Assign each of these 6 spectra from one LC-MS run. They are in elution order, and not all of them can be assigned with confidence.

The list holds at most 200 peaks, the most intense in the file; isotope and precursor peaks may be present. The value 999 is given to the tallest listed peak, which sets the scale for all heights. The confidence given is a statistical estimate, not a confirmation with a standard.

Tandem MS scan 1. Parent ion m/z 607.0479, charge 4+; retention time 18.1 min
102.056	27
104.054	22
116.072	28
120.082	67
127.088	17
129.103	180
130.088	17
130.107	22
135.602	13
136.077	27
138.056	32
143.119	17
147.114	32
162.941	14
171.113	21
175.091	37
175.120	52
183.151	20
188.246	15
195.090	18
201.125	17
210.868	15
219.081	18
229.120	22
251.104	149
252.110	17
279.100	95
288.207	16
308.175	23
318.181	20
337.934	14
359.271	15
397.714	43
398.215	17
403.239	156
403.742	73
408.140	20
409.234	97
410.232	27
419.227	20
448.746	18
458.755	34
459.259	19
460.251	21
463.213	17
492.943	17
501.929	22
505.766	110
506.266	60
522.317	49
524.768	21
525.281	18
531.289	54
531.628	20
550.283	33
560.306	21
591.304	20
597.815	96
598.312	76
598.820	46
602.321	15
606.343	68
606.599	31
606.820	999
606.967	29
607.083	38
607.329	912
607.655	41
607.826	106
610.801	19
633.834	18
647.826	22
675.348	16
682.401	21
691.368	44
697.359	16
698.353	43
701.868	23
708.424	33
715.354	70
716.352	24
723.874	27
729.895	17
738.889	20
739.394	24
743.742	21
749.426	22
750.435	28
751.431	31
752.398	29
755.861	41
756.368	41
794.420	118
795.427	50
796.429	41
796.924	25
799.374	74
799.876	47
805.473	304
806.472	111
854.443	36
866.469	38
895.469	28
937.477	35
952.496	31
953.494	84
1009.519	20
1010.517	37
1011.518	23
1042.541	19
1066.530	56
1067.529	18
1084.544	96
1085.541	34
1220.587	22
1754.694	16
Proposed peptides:
1) AM(+15.99)AKPAEISDTDIEADYKANQK	90%
Error: +6.0 ppm
Share of listed intensity explained: 13%
From protein: Periplasmic chaperone PpiD (C3Y92_03140, A0A4P6HMG5)
Peak labels: immonium E (102.056); immonium M (104.054); y1-H2O (129.103); y1-NH3 (130.088); y1-H2O 13C (130.107); immonium Y (136.077); y1 (147.114); b2 (219.081); y4 (460.251); y9-H2O++ (524.768); y11++ (647.826); y12++ (698.353); b7 (715.354); b7 13C (716.352); y13++ (755.861); y13++ 13C (756.368); y14++ (799.374); y14++ 13C (799.876); y8 (937.477); y9 (1066.530); y9 13C (1067.529)
Likely interfering peptide: LGFTPHDIQGK (2+), giving b2 (171.113); b3 (318.181); y5 (560.306); y7 (794.420); y8 (895.469); b9 (1009.519); y9 (1042.541)

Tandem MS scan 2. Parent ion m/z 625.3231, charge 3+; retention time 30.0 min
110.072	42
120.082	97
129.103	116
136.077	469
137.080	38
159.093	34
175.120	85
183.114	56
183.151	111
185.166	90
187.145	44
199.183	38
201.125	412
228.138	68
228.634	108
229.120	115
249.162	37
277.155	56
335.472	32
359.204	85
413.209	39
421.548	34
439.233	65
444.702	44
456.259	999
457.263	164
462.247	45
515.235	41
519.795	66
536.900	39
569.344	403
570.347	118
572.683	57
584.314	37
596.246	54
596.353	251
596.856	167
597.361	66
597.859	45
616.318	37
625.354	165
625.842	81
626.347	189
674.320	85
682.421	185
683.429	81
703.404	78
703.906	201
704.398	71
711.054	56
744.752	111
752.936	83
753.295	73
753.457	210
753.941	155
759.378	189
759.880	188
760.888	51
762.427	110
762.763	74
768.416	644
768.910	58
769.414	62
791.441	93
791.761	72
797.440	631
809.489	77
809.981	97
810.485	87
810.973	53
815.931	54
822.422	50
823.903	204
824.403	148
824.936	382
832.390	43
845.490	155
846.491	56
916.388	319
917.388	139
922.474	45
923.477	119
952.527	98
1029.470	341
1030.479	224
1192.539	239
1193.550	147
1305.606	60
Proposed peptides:
1) DSLGHDGAYIYILPPSR	90%
Error: +5.6 ppm
Share of listed intensity explained: 38%
From protein: Guanylate kinase (gmk, A0A4P6HHW2)
Peak labels: immonium H (110.072); immonium Y (136.077); immonium Y 13C (137.080); y1 (175.120); y4++ (228.634); y3 (359.204); y4-NH3 (439.233); y4 (456.259); y4 13C (457.263); b10++ (515.235); y5 (569.344); y5 13C (570.347); y6 (682.421); y6 13C (683.429); y7 (845.490); y7 13C (846.491); b9 (916.388); b9 13C (917.388); b10 (1029.470); b10 13C (1030.479); b11 (1192.539); b11 13C (1193.550); b12 (1305.606)

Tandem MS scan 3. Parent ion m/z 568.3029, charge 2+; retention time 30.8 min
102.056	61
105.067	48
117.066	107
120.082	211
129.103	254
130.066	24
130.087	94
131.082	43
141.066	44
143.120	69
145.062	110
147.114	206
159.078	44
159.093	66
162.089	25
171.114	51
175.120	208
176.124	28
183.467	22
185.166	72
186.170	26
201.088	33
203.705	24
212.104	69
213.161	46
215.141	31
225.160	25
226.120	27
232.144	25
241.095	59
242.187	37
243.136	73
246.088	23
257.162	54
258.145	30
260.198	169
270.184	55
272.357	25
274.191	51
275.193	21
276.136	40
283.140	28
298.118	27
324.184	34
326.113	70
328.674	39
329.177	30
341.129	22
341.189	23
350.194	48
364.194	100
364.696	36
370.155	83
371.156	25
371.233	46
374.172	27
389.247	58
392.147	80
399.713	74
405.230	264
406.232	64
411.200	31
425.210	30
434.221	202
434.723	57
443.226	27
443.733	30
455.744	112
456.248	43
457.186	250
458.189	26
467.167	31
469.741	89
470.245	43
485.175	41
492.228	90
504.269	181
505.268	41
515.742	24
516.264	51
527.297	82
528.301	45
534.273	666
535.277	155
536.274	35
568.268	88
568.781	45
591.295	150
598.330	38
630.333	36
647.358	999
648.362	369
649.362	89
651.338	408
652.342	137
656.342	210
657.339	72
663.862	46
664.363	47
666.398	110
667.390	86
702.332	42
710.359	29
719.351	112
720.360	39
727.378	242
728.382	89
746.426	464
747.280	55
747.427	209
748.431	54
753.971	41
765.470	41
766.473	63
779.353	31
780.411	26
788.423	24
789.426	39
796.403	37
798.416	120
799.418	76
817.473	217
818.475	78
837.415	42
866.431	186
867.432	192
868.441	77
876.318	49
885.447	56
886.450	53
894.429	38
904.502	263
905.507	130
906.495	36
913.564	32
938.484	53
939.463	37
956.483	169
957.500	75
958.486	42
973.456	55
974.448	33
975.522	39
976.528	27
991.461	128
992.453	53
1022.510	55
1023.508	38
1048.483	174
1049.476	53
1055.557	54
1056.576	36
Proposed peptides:
1) LGVFQVMEGR	90%
Error: +5.0 ppm
Share of listed intensity explained: 14%
From protein: ABC transporter ATP-binding protein (C3Y92_15975, A0A4P6HNJ8)
Peak labels: immonium E (102.056); immonium F (120.082); a2 (143.120); b2 (171.114); y1 (175.120); y1 13C (176.124); y2 (232.144); a3 (242.187); b3 (270.184); y4 (492.228); b5-H2O (527.297); b5-H2O 13C (528.301); y5 (591.295); y6-NH3 (702.332); y6 (719.351); y6 13C (720.360); y7 (866.431); y7 13C (867.432); y7 13C2 (868.441); y9 (1022.510); y9 13C (1023.508)
Likely interfering peptide: AGNKGVEAASAVLEMVR (3+), giving y2 (274.191); y3 (405.230); y4 (534.273); y5 (647.358); b7 (656.342); b8 (727.378); y6 (746.426); b9 (798.416); b10 (885.447); y8 (904.502); b11 (956.483); b12 (1055.557)

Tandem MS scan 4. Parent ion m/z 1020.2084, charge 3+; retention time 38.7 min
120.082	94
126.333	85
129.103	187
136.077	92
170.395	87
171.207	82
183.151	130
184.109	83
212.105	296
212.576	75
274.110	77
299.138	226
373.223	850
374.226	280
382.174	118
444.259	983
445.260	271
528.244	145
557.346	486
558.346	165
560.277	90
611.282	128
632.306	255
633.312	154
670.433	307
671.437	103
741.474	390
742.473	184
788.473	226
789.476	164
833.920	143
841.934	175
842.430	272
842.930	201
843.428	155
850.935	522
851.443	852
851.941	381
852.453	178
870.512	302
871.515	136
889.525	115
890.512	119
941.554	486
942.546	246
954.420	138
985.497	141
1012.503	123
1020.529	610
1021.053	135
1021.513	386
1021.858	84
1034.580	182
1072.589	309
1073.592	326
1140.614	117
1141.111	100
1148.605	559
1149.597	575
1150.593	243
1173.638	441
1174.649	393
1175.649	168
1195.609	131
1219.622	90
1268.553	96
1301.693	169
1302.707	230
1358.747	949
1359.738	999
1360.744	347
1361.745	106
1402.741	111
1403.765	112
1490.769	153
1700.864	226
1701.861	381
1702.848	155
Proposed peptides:
1) KLFAASGLTGSDPLPNSTQTMAEALLAPTR	99%
Error: +7.5 ppm
Share of listed intensity explained: 65%
From protein: Phosphoribosylformylglycinamidine cyclo-ligase (purM, A0A4P6HQ43)
Peak labels: immonium F (120.082); internal PN-CO (184.109); internal PN (212.105); internal PNS (299.138); y3 (373.223); y3 13C (374.226); y4 (444.259); y4 13C (445.260); internal PNSTQ (528.244); y5 (557.346); y5 13C (558.346); y6 (670.433); y6 13C (671.437); y7 (741.474); y7 13C (742.473); b8 (788.473); b8 13C (789.476); y16-H2O++ (841.934); y16-NH3++ (842.430); y16-NH3++ 13C (842.930); y16-NH3++ 13C2 (843.428); y16++ (850.935); y16++ 13C (851.443); y16++ 13C2 (851.941); y8 (870.512); y8 13C (871.515); b9 (889.525); y9 (941.554); b20-NH3++ (985.497); y10 (1072.589); y10 13C (1073.592); b12 (1148.605); y11 (1173.638); y11 13C (1174.649); y11 13C2 (1175.649); y12 (1301.693); y12 13C (1302.707); b14 (1358.747); y13 (1402.741); y16 (1700.864); y16 13C (1701.861)

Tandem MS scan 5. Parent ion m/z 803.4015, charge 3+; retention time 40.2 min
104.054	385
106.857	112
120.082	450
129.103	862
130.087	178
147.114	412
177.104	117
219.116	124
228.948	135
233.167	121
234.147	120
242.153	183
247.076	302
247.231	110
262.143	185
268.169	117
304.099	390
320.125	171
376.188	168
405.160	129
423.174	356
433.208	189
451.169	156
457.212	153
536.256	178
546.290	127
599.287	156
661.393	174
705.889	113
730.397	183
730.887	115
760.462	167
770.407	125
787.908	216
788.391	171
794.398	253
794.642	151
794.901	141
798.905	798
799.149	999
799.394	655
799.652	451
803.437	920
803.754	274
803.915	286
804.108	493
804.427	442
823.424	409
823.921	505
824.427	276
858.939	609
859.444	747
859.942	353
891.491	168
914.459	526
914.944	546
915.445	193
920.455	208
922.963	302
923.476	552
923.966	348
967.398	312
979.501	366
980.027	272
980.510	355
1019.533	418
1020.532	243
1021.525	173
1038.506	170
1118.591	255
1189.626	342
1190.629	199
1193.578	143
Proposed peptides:
1) MDGFLQAADAQAAVVKDMAAAADK	90%
Error: +13.1 ppm
Share of listed intensity explained: 47%
From protein: Methyl-accepting chemotaxis protein (C3Y92_08820, A0A4P6HJM6)
Peak labels: immonium M (104.054); immonium F (120.082); y1-H2O (129.103); y1-NH3 (130.087); y1 (147.114); internal AAV (242.153); b2 (247.076); y2 (262.143); b3 (304.099); internal DGF (320.125); a4 (423.174); b4 (451.169); y6 (546.290); y15++ (730.397); y16++ (787.908); y17++ (823.424); y17++ 13C (823.921); y17++ 13C2 (824.427); y18++ (858.939); y18++ 13C (859.444); y18++ 13C2 (859.942); y19-NH3++ (914.459); y9 (920.455); y19++ (922.963); y20++ (979.501); y10 (1019.533); y10 13C (1020.532); b21++ (1038.506); y11 (1118.591); y12 (1189.626); y12 13C (1190.629)

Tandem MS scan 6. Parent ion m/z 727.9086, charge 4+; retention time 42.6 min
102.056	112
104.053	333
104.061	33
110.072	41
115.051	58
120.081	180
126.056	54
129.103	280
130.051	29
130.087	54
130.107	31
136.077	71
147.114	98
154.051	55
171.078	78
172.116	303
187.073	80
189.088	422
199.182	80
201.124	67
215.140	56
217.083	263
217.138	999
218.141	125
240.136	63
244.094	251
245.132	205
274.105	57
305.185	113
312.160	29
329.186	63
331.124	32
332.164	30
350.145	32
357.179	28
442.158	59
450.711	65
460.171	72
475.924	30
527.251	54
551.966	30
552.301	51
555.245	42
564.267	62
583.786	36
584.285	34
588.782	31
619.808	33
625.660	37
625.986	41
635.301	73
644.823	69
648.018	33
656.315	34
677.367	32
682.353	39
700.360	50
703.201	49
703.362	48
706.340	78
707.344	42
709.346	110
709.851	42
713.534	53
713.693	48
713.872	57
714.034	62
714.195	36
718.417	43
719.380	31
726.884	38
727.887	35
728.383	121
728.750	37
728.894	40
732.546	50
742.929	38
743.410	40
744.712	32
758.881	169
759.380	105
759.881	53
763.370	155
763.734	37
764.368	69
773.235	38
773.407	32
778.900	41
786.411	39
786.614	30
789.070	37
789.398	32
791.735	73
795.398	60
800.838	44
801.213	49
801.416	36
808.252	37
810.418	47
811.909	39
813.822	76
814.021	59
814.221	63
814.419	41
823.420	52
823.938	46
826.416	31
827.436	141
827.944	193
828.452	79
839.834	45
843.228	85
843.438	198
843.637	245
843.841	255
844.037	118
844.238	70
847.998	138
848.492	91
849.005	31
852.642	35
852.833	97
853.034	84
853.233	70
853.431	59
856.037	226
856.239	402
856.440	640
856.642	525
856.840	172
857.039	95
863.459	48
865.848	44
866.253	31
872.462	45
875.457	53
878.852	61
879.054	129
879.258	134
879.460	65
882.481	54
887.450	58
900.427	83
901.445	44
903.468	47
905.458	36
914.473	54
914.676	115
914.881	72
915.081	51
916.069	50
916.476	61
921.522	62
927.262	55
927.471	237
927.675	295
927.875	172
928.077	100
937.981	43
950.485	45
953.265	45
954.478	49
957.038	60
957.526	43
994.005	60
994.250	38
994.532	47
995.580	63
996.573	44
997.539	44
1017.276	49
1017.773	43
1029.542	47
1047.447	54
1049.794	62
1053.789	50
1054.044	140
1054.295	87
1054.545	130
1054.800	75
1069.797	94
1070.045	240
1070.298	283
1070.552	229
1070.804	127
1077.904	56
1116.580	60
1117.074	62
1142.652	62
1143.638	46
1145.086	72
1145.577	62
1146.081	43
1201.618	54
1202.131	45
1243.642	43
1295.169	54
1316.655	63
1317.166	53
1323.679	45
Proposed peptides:
1) IISEKPDVLFIPSYFAEGAIIMKQAK	60%
2) other	40%
Peak labels: immonium E (102.056); immonium M (104.053); immonium F (120.081); y1-H2O (129.103); y1-NH3 (130.087); y1-H2O 13C (130.107); immonium Y (136.077); y1 (147.114); a2 (199.182); y2-NH3 (201.124); y3-NH3 (329.186); y15+++ (551.966); y15+++ 13C (552.301); y6 (718.417); y14++ (778.900); y15++ (827.436); y15++ 13C (827.944); y15++ 13C2 (828.452); y16-NH3++ (875.457); b8 (882.481); y17++ (957.526); b9 (995.580); b10 (1142.652); b21-H2O++ (1143.638)

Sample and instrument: Experimental condition: material: cells; genotype: wild type; treatment: electron donor: ethanol; dose: 20 mM; medium: sulfate basal medium with cobalt and vitamin B12; time: mid-exponential phase. Proteins were cut into peptides with trypsin. The fragmentation method was HCD, and the measurements were made on Orbitrap Exploris 480.